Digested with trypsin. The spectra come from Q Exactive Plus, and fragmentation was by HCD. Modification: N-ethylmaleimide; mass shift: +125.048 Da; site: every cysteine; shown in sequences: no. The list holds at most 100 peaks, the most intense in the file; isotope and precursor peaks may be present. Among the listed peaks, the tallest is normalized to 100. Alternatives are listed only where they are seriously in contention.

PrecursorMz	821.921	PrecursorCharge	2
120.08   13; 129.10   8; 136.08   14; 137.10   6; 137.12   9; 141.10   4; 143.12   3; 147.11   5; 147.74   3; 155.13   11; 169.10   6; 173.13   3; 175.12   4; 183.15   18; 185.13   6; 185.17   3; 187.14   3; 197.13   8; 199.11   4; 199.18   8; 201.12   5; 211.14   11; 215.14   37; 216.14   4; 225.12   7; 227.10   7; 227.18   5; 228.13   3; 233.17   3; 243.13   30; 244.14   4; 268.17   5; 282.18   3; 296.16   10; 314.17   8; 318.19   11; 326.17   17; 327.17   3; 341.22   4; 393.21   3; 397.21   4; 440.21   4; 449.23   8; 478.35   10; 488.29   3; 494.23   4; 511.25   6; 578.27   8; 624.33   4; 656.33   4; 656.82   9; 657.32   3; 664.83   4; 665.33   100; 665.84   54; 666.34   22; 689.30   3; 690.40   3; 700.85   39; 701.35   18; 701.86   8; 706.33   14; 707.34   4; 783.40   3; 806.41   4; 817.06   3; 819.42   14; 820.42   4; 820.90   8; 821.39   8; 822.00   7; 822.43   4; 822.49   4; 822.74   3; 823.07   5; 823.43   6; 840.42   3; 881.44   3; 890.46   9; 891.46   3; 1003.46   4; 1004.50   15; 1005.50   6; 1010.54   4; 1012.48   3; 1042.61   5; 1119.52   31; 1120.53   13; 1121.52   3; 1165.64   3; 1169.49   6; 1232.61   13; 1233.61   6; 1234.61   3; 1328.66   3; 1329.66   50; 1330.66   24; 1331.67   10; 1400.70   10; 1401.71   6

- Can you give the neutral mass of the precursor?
  1641.827 Da, the result of (m/z minus 1.00728) times 2.

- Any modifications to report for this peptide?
  Yes. Mods: a heavy SILAC label on K14.

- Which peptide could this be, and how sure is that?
  EIAPLDNAIQEMYK(+8), 99%

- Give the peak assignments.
  y1 = 155.13 | y2 = 318.19 | y3 = 449.23 | y4 = 578.27 | y5 = 706.33 | y6 = 819.42 | y7 = 890.46 | y8 = 1004.50 | y9 = 1119.52 | y10 = 1232.61 | y11 = 1329.66 | y11++ = 665.33 | y12 = 1400.70 | y12++ = 700.85 | b2 = 243.13 | b3 = 314.17 | y1-H2O = 137.12 | y5-NH3 = 689.30 | y11-H2O++ = 656.33 | y11-NH3++ = 656.82 | b2-H2O = 225.12 | b3-H2O = 296.16 | b4-H2O = 393.21 | b8-H2O = 806.41 | a2 = 215.14 | internal AP-CO = 141.10 | internal AP = 169.10 | internal PL-CO = 183.15 | internal IA = 185.13 | internal PL = 211.14 | internal IAP = 282.18 | internal PLD = 326.17 | internal APLD = 397.21 | internal PLDN = 440.21 | internal PLDNA = 511.25 | internal PLDNAI = 624.33 | imm Y = 136.08 | a2 isotope = 216.14 | b2 isotope = 244.14 | internal PLD isotope = 327.17 | y11-NH3++ isotope = 657.32 | y11++ isotope = 665.84 | y11++ 2nd isotope = 666.34 | y12++ isotope = 701.35 | y12++ 2nd isotope = 701.86 | y5 isotope = 707.34 | y6 isotope = 820.42 | y7 isotope = 891.46 | y8 isotope = 1005.50 | y9 isotope = 1120.53 | y9 2nd isotope = 1121.52 | y10 isotope = 1233.61 | y10 2nd isotope = 1234.61 | y11 isotope = 1330.66 | y11 2nd isotope = 1331.67 | y12 isotope = 1401.71

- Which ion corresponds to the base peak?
  At m/z 665.33 the ion is y11++, which denotes the last 11 residues (PLDNAIQEMYK), charge 2+.

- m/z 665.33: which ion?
  m/z 665.33 is identified as y11++, representing the last 11 residues (PLDNAIQEMYK), charge 2+.

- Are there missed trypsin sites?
  It has none.

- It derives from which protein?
  LD31822p (Nepl3, Q9VMU6), residues 198 to 211.